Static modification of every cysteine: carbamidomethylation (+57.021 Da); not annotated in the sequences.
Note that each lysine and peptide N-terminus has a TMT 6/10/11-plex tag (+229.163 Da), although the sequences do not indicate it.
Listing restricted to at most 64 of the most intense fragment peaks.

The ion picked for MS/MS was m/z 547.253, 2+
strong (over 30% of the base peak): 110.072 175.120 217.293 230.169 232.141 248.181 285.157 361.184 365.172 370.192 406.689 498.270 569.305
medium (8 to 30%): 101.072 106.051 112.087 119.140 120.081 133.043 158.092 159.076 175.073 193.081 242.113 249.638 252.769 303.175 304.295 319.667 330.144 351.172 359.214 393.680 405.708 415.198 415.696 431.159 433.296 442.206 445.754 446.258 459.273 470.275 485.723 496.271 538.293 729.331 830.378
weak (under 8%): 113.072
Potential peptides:
- MHACTASS	confident, 98%
Formula: C40[13C]4H73N12[15N]O15S2; Explained intensity: 41%; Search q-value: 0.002; Protein: Serine/threonine-protein kinase Nek7 (Nek7, D3ZBE5); Position in protein: 295-302; Taxon: Rattus norvegicus; Order not shown by the fragments: M1-H2
Annotated peaks:
y1: 106.05
y2: 193.08
y4: 365.17
b2: 498.27
b3: 569.31
b4: 729.33
b5: 830.38
b5^2+: 415.70
y2-H2O: 175.07
b5-H2O^2+: 406.69
b6-H2O^2+: 442.21
b7-H2O^2+: 485.72
a2: 470.28
imm. H: 110.07
imm. C(cam): 133.04
tag ion: 230.17

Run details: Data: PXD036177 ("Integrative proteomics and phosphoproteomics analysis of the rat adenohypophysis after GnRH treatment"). The sample derives from Rattus norvegicus. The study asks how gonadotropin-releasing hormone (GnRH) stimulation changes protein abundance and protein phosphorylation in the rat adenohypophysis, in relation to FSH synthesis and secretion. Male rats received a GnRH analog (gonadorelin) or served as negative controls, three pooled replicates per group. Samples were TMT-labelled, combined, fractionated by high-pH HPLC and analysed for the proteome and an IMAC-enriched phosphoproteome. Experimental condition: material: adenohypophysis; multiplexed conditions: negative control and GnRH (gonadorelin) treated. Proteins were cut into peptides with trypsin. The instrument was Q Exactive HF, and the fragmentation method was HCD.